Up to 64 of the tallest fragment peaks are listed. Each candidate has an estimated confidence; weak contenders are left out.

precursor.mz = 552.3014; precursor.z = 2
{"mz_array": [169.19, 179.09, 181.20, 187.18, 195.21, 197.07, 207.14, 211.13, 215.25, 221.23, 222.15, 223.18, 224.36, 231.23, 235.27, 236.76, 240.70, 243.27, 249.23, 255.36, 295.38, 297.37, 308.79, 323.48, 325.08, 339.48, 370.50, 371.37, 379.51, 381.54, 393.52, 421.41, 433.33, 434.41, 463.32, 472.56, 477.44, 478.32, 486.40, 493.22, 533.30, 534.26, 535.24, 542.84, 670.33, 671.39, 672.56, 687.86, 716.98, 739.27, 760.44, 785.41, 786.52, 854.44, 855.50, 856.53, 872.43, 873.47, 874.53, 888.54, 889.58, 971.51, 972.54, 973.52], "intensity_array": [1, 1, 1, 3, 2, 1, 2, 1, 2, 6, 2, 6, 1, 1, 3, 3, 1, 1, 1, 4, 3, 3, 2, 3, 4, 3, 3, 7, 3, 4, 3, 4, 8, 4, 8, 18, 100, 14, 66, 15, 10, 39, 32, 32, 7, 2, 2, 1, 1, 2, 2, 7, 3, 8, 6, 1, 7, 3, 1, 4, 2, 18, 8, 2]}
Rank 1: HPQAVHSVTK (0.90)
Molecular formula: C48H78N16O14
Mass error: -0.1 ppm
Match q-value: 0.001
Species: Synechocystis sp.
Peaks accounted for: 207.14 a2, 235.27 b2, 371.37 y7++, 533.30 b5, 542.84 p-H2O++

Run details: Organism: Synechocystis sp. PCC 6803. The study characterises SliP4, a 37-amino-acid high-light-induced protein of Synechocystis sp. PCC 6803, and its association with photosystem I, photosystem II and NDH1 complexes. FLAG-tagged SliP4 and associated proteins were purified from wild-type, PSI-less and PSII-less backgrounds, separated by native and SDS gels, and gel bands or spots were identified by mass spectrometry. Digest: trypsin. The mass spectrometer was LTQ Orbitrap Velos. MS2 resolution: low (0.5 m/z tolerance).